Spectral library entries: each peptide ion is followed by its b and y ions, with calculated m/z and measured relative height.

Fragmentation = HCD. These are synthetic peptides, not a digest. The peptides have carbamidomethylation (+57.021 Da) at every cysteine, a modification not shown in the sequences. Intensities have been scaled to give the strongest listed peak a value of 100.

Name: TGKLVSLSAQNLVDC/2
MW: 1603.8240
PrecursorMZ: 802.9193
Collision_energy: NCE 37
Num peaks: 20
159.08 13 b2
179.05 100 y1
287.17 24 b3
294.08 97 y2
393.14 7 y3
393.74 3 b8²⁺
400.26 44 b4
429.26 3 b9²⁺
493.29 4 b10²⁺
499.32 50 b5
506.23 2 y4
550.31 7 b11²⁺
586.36 16 b6
606.85 4 b12²⁺
699.44 19 b7
786.47 11 b8
857.51 9 b9
985.57 9 b10
1099.61 14 b11
1212.69 4 b12

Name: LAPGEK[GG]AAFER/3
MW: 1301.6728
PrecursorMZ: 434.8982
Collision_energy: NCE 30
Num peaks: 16
175.12 11 y1
185.13 16 b2
226.12 4 y3²⁺
261.64 2 y4²⁺
304.16 9 y2
418.22 4 y6²⁺
451.23 34 y3
482.75 3 y7²⁺
511.26 3 y8²⁺
522.27 30 y4
559.78 100 y9²⁺
593.30 23 y5
595.30 3 y10²⁺
835.44 7 y6
964.48 5 y7
1021.51 17 y8

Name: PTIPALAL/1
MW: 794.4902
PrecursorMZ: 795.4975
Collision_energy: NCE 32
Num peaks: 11
199.11 16 b2
203.14 4 y2
312.19 14 b3
316.22 10 y3
387.26 2 y4
409.24 6 b4
480.28 18 b5
484.31 100 y5
593.37 11 b6
597.40 8 y6
664.40 7 b7

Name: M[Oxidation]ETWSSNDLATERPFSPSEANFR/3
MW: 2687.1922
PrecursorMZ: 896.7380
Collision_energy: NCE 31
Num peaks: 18
175.12 10 y1
277.09 77 b2
378.13 52 b3
507.27 8 y4
654.33 13 y11²⁺
769.37 21 y13²⁺
804.89 27 y14²⁺
820.39 6 y7
861.43 63 y15²⁺
918.95 23 y16²⁺
975.97 31 y17²⁺
1019.48 44 y18²⁺
1054.50 23 y9
1063.00 100 y19²⁺
1151.55 23 y10
1156.04 71 y20²⁺
1206.56 44 y21²⁺
1271.09 6 y22²⁺

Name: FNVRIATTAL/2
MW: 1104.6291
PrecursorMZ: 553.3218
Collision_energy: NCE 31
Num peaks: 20
132.10 100 y1
203.14 93 y2
262.12 30 b2
304.19 7 y3
315.69 2 b5²⁺
351.21 15 b6²⁺
361.19 2 b3
401.73 7 b7²⁺
405.23 6 y4
452.26 9 b8²⁺
487.77 3 b9²⁺
517.29 16 b4
630.37 11 b5
701.41 41 b6
745.46 9 y7
802.46 38 b7
844.53 13 y8
903.50 69 b8
958.57 7 y9
974.54 63 b9

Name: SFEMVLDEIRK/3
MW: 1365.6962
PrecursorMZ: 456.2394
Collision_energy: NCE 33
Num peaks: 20
147.11 4 y1
208.65 1 y3²⁺
235.11 33 b2
273.17 3 y4²⁺
303.21 10 y2
330.69 6 y5²⁺
364.15 14 b3
387.23 29 y6²⁺
416.30 30 y3
436.76 22 y7²⁺
495.19 4 b4
502.28 17 y8²⁺
545.34 39 y4
566.81 14 y9²⁺
594.26 1 b5
640.34 2 y10²⁺
660.37 92 y5
773.45 100 y6
872.52 44 y7
1003.56 7 y8

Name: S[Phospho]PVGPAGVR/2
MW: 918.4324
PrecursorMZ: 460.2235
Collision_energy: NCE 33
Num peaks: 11
175.12 6 y1
250.15 5 y5²⁺
265.06 2 b2
331.21 4 y3
364.13 8 b3
376.72 5 y8²⁺
402.25 4 y4
499.30 21 y5
556.32 100 y6
655.39 13 y7
752.44 1 y8

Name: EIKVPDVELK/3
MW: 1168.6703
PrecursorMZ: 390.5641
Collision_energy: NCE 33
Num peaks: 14
147.11 76 y1
186.12 3 b3²⁺
243.13 6 b2
244.66 3 y4²⁺
260.20 97 y2
350.70 24 y6²⁺
371.23 100 b3
389.24 38 y3
470.30 15 b4
488.31 53 y4
603.33 41 y5
682.38 6 b6
700.39 32 y6
799.46 3 y7

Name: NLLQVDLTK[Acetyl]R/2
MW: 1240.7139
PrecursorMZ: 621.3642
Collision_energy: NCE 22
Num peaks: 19
175.12 5 y1
228.13 56 b2
341.22 66 b3
345.22 9 y2
446.27 18 y3
451.26 9 y7²⁺
469.28 27 b4
507.80 53 y8²⁺
559.36 12 y4
564.34 8 y9²⁺
568.35 25 b5
674.38 66 y5
683.37 5 b6
773.45 76 y6
796.46 7 b7
897.50 4 b8
901.51 100 y7
1014.59 57 y8
1067.61 2 b9

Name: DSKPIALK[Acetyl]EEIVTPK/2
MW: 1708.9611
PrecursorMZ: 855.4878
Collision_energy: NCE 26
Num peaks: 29
147.11 3 y1
244.17 43 y2
331.16 12 b3
345.21 25 y3
428.21 2 b4
444.28 5 y4
541.30 7 b5
557.37 5 y5
577.31 2 b10²⁺
612.34 7 b6
633.85 2 b11²⁺
686.41 4 y6
690.41 47 y12²⁺
725.42 7 b7
733.91 2 b13²⁺
754.46 25 y13²⁺
797.97 48 y14²⁺
815.45 11 y7
895.52 5 b8
985.56 18 y8
1024.57 2 b9
1098.64 20 y9
1153.61 5 b10
1169.68 28 y10
1266.69 6 b11
1282.76 7 y11
1365.76 12 b12
1379.81 100 y12
1466.81 19 b13

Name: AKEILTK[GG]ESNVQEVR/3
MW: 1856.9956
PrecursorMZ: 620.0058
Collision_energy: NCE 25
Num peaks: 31
175.12 18 y1
200.14 43 b2
266.15 4 y4²⁺
274.19 25 y2
329.18 24 b3
403.23 24 y3
416.22 5 y7²⁺
442.27 37 b4
449.77 9 b7²⁺
514.29 19 b8²⁺
531.29 100 y4
555.35 38 b5
557.81 13 b9²⁺
601.81 51 y9²⁺
614.83 9 b10²⁺
630.36 39 y5
652.33 74 y10²⁺
656.40 20 b6
664.36 27 b11²⁺
708.88 53 y11²⁺
728.39 6 b12²⁺
744.40 45 y6
765.42 40 y12²⁺
792.92 10 b13²⁺
829.94 92 y13²⁺
831.43 63 y7
898.54 8 b7
960.47 40 y8
1202.61 8 y9
1228.65 4 b10
1303.66 6 y10

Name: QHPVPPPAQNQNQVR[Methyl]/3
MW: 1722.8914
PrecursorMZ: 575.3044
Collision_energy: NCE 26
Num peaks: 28
189.13 17 y1
266.12 15 b2
280.15 55 b5²⁺
288.20 13 y2
328.68 100 b6²⁺
377.21 35 b7²⁺
386.71 12 y6²⁺
412.72 18 b8²⁺
416.26 13 y3
450.74 19 y7²⁺
462.25 57 b4
476.75 19 b9²⁺
530.30 53 y4
533.78 14 b10²⁺
534.78 4 y9²⁺
559.30 55 b5
583.31 16 y10²⁺
597.80 4 b11²⁺
631.83 64 y11²⁺
656.35 11 b6
658.36 37 y5
718.86 5 b13²⁺
729.89 4 y13²⁺
772.41 96 y6
824.44 36 b8
900.46 36 y7
971.50 22 y8
1068.55 23 y9

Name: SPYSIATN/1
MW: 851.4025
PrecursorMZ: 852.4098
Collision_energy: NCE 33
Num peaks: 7
133.06 8 y1
185.09 23 b2
234.11 26 y2
348.16 70 b3
435.19 100 b4
548.27 20 b5
619.31 21 b6